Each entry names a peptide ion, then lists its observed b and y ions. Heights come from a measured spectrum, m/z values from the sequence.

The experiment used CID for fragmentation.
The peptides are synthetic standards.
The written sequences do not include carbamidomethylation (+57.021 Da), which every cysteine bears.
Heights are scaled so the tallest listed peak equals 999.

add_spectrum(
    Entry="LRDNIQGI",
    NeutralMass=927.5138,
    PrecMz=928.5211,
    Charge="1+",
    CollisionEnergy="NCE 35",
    Mz=[815.44, 385.22, 797.43, 740.40, 499.26, 612.35, 270.19],
    y=[999, 140, 100, 80, 50, 30, 20],
    label=["y7", "b3", "b7", "b6", "b4", "b5", "b2"]
)

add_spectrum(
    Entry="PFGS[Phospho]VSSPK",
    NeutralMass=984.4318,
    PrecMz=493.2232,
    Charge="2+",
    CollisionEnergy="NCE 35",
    Mz=[444.70, 741.32, 244.17, 245.13, 418.23, 742.28, 331.20, 469.15, 517.30, 888.39, 147.11, 839.33],
    y=[999, 50, 30, 30, 30, 30, 20, 20, 20, 20, 10, 10],
    label=["y8^2+", "y7", "y2", "b2", "y4", "b7", "y3", "b4", "y5", "y8", "y1", "b8"]
)

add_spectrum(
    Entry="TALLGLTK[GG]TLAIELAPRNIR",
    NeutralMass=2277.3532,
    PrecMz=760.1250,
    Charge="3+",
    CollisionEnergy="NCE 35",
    Mz=[940.56, 912.55, 855.50, 683.91, 997.10, 804.98, 286.18, 1053.64, 576.85, 633.39, 726.44, 420.26, 541.33, 670.41, 399.26, 456.28, 569.37, 328.20, 484.79, 720.43, 363.72, 655.91, 776.97, 839.52, 968.56, 1013.60, 1052.63, 288.20, 558.35, 655.40, 812.49, 861.01, 939.06, 996.09, 1126.68],
    y=[999, 539, 500, 350, 300, 150, 140, 90, 80, 80, 60, 50, 50, 50, 40, 40, 40, 30, 30, 30, 20, 20, 20, 20, 20, 20, 20, 10, 10, 10, 10, 10, 10, 10, 10],
    label=["y16^2+", "b8", "y14^2+", "y12^2+", "y17^2+", "y13^2+", "b3", "y18^2+", "y10^2+", "y11^2+", "y6", "y7^2+", "y9^2+", "b7", "b4", "b5", "b6", "y5^2+", "y8^2+", "b13^2+", "y6^2+", "b12^2+", "b14^2+", "y7", "y8", "b9", "b19^2+", "y2", "y4", "y5", "b15^2+", "b16^2+", "b17^2+", "b18^2+", "b10"]
)

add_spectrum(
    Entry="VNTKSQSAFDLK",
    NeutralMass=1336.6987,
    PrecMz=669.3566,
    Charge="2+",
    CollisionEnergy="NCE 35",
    Mz=[895.45, 619.82, 1078.52, 680.36, 260.20, 443.26, 522.29, 808.42, 593.33, 375.22, 1191.60, 530.29, 816.42, 963.49, 562.80, 512.28, 658.35, 745.38, 329.68, 596.30, 539.76, 482.25],
    y=[999, 739, 390, 270, 260, 250, 210, 190, 160, 150, 140, 110, 100, 100, 90, 80, 80, 60, 50, 40, 30, 10],
    label=["y8", "y11^2+", "b10", "y6", "y2", "b4", "y4", "y7", "y5", "y3", "b11", "b5", "b8", "b9", "y10^2+", "y9^2+", "b6", "b7", "b6^2+", "b11^2+", "b10^2+", "b9^2+"]
)

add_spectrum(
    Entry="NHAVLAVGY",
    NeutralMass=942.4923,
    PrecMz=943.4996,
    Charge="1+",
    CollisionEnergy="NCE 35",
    Mz=[705.40, 606.34, 762.43, 535.30, 422.21, 323.15, 692.40, 829.46],
    y=[999, 400, 310, 120, 90, 50, 10, 10],
    label=["b7", "b6", "b8", "b5", "b4", "b3", "y7", "y8"]
)

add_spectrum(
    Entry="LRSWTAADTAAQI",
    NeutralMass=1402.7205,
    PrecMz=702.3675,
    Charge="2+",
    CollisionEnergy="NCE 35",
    Mz=[636.82, 1144.57, 1073.54, 786.43, 572.79, 537.27, 901.45, 618.31, 1002.50, 644.35, 715.39, 543.30, 260.16, 331.20, 503.28, 645.83, 501.75, 760.38, 861.43, 270.19, 402.23, 689.35, 1134.54, 1272.63, 357.22],
    y=[999, 400, 310, 200, 180, 150, 130, 110, 110, 100, 90, 80, 70, 60, 60, 60, 40, 40, 40, 30, 30, 30, 30, 20, 10],
    label=["b12^2+", "b11", "b10", "b7", "b11^2+", "b10^2+", "b8", "y6", "b9", "b5", "b6", "b4", "y2", "y3", "y5", "y12^2+", "b9^2+", "y8", "y9", "b2", "y4", "y7", "y11", "b12", "b3"]
)

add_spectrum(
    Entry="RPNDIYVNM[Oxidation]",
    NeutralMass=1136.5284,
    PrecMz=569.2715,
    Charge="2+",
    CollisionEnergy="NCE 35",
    Mz=[858.45, 280.10, 759.38, 972.49, 596.32, 542.23, 379.16, 166.05, 483.23, 254.16, 429.73, 380.19, 884.38, 655.31, 368.20],
    y=[999, 519, 509, 380, 360, 260, 200, 70, 50, 40, 40, 30, 30, 20, 10],
    label=["b7", "y2", "b6", "b8", "b5", "y4", "y3", "y1", "b4", "b2", "b7^2+", "b6^2+", "y7", "y5", "b3"]
)

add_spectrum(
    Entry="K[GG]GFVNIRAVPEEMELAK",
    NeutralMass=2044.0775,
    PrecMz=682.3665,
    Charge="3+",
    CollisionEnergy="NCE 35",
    Mz=[946.46, 550.32, 663.37, 873.47, 901.98, 799.93, 473.73, 750.40, 500.79, 857.93, 949.99, 1099.64, 447.24, 727.89, 773.43, 793.41, 914.47, 465.27, 720.36, 849.40, 546.30, 693.38, 300.17, 591.32, 636.83, 331.23, 598.85, 660.35, 929.53, 218.15, 1000.57, 1045.52, 1116.56, 460.28, 558.78],
    y=[999, 929, 879, 739, 370, 340, 310, 270, 240, 150, 150, 150, 110, 90, 90, 90, 90, 80, 80, 80, 70, 60, 50, 50, 50, 40, 40, 40, 30, 20, 20, 20, 20, 10, 10],
    label=["y8", "b9^2+", "b11^2+", "y15^2+", "y16^2+", "y14^2+", "y8^2+", "y13^2+", "b8^2+", "b14^2+", "b16^2+", "b9", "b3", "b12^2+", "b6", "b13^2+", "b15^2+", "b7^2+", "y6", "y7", "b4", "y12^2+", "b2", "y5", "y11^2+", "y3", "b10^2+", "b5", "b7", "y2", "b8", "y9", "y10", "y4", "y10^2+"]
)

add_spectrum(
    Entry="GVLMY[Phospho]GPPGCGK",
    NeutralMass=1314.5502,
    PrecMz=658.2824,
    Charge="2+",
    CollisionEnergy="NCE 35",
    Mz=[580.24, 672.31, 915.34, 523.70, 644.25, 615.29, 1046.38, 701.27, 270.18, 629.77, 1112.43, 401.22, 518.24, 798.33, 1169.45, 895.38, 204.13, 364.16, 421.19, 458.18, 952.40, 1159.47, 308.15],
    y=[999, 689, 559, 480, 450, 390, 300, 200, 130, 120, 90, 80, 70, 60, 60, 50, 30, 30, 30, 30, 30, 30, 10],
    label=["y10^2+", "y7", "y8", "y9^2+", "b5", "y6", "y9", "b6", "b3", "y11^2+", "b10", "b4", "y5", "b7", "b11", "b8", "y2", "y3", "y4", "y8^2+", "b9", "y10", "y6^2+"]
)

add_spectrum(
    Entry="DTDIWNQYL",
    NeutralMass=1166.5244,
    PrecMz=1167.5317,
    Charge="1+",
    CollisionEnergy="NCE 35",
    Mz=[1036.44, 873.37, 723.35, 631.27, 745.32, 537.27, 836.43, 423.22, 445.19, 951.46],
    y=[999, 420, 180, 60, 60, 50, 40, 20, 20, 20],
    label=["b8", "b7", "y5", "b5", "b6", "y4", "y6", "y3", "b4", "y7"]
)

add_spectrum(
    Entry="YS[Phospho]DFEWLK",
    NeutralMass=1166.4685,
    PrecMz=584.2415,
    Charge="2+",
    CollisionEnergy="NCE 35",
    Mz=[575.32, 446.10, 837.41, 722.21, 260.20, 331.07, 419.21, 1004.41, 502.71, 1021.37, 288.16, 908.29, 361.70, 593.16],
    y=[999, 280, 230, 160, 110, 100, 70, 70, 60, 60, 30, 30, 20, 20],
    label=["y4", "b3", "y6", "b5", "y2", "b2", "y6^2+", "y7", "y7^2+", "b7", "y4^2+", "b6", "y5^2+", "b4"]
)

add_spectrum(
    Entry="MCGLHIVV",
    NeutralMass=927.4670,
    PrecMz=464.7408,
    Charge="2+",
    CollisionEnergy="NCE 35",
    Mz=[406.20, 712.33, 637.40, 356.67, 811.40, 292.08, 217.15, 797.43, 599.24, 349.10, 399.22, 300.13, 580.38],
    y=[999, 240, 200, 190, 170, 110, 80, 80, 70, 30, 30, 10, 10],
    label=["b7^2+", "b6", "y6", "b6^2+", "b7", "b2", "y2", "y7", "b5", "b3", "y7^2+", "b5^2+", "y5"]
)

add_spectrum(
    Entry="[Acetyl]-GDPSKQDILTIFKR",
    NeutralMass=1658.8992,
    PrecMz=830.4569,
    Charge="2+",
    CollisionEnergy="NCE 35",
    Mz=[723.43, 1133.67, 890.58, 777.50, 1005.61, 664.41, 450.28, 770.33, 563.37, 674.90, 996.50, 631.39, 1485.79, 655.30, 780.94, 883.42],
    y=[999, 110, 100, 80, 80, 60, 50, 40, 30, 30, 30, 20, 20, 10, 10, 10],
    label=["y12^2+", "y9", "y7", "y6", "y8", "y5", "y3", "b7", "y4", "y11^2+", "b9", "y10^2+", "b13", "b6", "y13^2+", "b8"]
)